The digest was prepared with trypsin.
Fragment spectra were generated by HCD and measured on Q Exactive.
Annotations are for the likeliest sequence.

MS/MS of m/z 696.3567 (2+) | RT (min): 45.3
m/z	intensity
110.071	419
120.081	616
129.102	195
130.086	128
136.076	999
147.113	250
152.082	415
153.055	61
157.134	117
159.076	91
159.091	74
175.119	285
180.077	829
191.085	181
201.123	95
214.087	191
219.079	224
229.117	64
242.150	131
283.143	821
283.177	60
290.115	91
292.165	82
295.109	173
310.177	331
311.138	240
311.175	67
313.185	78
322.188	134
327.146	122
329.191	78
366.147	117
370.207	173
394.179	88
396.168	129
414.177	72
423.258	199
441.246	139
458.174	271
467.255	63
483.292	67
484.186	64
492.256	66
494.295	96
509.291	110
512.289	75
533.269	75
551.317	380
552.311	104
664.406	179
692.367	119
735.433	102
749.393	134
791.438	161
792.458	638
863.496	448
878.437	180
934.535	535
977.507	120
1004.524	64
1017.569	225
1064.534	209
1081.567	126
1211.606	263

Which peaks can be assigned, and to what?
imm Y at 136.076, a2 at 283.143, y8 at 792.458, imm F at 120.081, y10 at 934.535, y9 at 863.496, y5 at 551.317, y2 at 310.177, b3 at 458.174, y12-17 at 1211.606, y1 at 147.113, b2 at 311.138, y11-64 at 1017.569, internal M[Oxidation]A at 219.079, y3 at 423.258, y1-18 at 129.102, internal M[Oxidation]A-28 at 191.085, y6 at 664.406, internal FM[Oxidation] at 295.109, internal GAI at 242.150, y1-17 at 130.086, y11 at 1081.567, internal FM[Oxidation]A at 366.147, y7 at 735.433, y4 at 494.295, internal M[Oxidation]AA at 290.115, y2-18 at 292.165, internal AGAI at 313.185

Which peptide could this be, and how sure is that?
YFM[Oxidation]AAGAIGALYK
Confidence in the match: 99%
Other candidates: none

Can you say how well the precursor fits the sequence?
The expected m/z is 696.3550, making the error +2.4 ppm.

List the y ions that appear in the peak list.
y1, y2, y3, y4, y5, y6, y7, y8, y9, y10 and y11.

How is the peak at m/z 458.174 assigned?
You are looking at b3 at m/z 458.174, which corresponds to the first 3 residues (YFM), charge 1+.